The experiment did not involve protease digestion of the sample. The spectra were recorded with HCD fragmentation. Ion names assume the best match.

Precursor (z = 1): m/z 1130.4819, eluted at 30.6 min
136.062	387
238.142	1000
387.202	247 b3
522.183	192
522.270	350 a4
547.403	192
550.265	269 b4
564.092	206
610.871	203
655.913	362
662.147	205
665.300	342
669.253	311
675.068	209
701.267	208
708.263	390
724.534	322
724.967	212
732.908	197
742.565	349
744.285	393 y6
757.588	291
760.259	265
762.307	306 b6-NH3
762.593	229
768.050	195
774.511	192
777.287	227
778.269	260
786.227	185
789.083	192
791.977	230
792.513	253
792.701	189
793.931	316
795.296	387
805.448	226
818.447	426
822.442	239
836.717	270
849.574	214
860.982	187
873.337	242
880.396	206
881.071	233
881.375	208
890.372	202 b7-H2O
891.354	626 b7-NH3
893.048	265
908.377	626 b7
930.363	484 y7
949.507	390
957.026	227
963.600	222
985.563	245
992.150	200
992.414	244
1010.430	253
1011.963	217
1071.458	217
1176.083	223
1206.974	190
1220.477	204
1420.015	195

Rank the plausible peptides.
ISWYDNEFG, probability 99%

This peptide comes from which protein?
Glyceraldehyde-3-phosphate dehydrogenase (GAPDH, P04406), residues 311 to 319.

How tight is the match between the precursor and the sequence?
The calculated value is m/z 1130.4789, and the resulting error is +2.6 ppm.

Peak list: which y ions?
y6 and y7.